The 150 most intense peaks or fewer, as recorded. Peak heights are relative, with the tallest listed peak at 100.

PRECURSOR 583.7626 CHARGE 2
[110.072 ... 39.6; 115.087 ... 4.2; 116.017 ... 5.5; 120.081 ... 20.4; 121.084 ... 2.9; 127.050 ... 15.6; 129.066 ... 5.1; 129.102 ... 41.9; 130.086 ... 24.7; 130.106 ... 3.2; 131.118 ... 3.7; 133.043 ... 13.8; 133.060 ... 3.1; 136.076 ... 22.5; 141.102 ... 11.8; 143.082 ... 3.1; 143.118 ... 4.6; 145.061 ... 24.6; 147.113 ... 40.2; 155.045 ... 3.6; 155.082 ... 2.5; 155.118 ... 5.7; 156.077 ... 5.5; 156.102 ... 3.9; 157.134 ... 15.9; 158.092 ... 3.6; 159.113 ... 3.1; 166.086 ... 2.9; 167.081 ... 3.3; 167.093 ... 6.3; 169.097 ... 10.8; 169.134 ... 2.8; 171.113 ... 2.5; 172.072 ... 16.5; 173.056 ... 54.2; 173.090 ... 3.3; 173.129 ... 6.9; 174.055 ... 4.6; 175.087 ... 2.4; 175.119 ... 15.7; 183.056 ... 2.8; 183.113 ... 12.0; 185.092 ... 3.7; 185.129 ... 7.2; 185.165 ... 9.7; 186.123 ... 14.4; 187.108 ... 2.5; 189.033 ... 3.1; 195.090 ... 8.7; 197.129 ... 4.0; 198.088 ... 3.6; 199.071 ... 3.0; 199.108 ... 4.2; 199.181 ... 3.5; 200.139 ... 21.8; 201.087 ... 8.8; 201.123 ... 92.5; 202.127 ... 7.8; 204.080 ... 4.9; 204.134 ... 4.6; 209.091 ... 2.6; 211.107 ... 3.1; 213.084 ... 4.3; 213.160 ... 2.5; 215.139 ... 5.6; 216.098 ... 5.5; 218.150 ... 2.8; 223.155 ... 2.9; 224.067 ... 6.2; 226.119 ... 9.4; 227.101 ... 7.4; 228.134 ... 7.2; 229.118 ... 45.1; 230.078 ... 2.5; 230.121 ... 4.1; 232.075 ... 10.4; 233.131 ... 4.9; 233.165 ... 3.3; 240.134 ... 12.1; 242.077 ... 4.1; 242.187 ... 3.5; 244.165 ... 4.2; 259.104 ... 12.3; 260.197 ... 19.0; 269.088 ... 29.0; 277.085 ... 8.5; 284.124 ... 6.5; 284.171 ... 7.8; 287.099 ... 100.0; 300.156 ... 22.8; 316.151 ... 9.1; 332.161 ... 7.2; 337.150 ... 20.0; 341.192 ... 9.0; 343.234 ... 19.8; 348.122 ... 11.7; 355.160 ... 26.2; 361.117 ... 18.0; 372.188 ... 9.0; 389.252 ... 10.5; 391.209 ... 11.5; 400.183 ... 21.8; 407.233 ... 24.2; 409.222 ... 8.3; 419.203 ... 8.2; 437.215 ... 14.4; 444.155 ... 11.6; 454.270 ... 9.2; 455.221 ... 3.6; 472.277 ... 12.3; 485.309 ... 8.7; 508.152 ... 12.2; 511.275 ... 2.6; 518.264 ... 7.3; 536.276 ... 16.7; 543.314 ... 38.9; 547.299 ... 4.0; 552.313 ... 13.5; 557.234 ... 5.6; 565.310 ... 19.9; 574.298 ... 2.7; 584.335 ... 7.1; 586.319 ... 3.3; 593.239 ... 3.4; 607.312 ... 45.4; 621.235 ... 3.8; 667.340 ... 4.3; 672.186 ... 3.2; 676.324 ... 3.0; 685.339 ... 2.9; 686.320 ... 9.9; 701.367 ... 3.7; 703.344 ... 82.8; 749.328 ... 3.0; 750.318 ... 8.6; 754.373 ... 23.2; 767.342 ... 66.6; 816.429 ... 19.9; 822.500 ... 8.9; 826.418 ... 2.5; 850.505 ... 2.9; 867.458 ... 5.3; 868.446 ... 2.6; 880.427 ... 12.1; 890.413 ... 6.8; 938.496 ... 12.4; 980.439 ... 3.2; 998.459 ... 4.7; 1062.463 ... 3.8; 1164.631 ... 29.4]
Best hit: DGNIC[Carbamidomethyl]AEM[Oxidation]LK
Confidence in the match: confident, 99%
Error: -0.1 ppm | Backbone bonds with an ion: 8 of 9 | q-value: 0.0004 | Precursor neutral mass: 1165.511 Da
Identified fragments: 129.102: y1-H2O; 130.086: y1-NH3; 130.106: y1-H2O iso1; 133.043: imm. C(cam); 145.061: a2; 147.113: y1; 155.045: b2-H2O; 173.056: b2; 242.187: y2-H2O; 259.104: a3; 260.197: y2; 269.088: b3-H2O; 287.099: b3; 343.234: y3-CH4SO; 348.122: int AEM[Oxidation]; 361.117: int C[Carbamidomethyl]AE; 372.188: a4; 400.183: b4; 407.233: y3; 472.277: y4-CH4SO; 508.152: int C[Carbamidomethyl]AEM[Oxidation]; 518.264: y4-H2O; 536.276: y4; 543.314: y5-CH4SO; 607.312: y5; 703.344: y6-CH4SO; 749.328: y6-H2O; 750.318: y6-NH3; 767.342: y6; 816.429: y7-CH4SO; 880.427: y7

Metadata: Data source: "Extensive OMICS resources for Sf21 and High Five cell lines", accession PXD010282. Species in the dataset: Spodoptera frugiperda and Trichoplusia ni. Sample conditions: strain: Sf21; material: cells; extract: tryptic peptides, high pH reversed-phase prefractionated; method: MaxQuant Andromeda peak list, HCD FTMS. The protein sample was treated with trypsin for digestion. These are deconvoluted peaks, so an ion of higher charge, the precursor included, can appear at its 1+ m/z.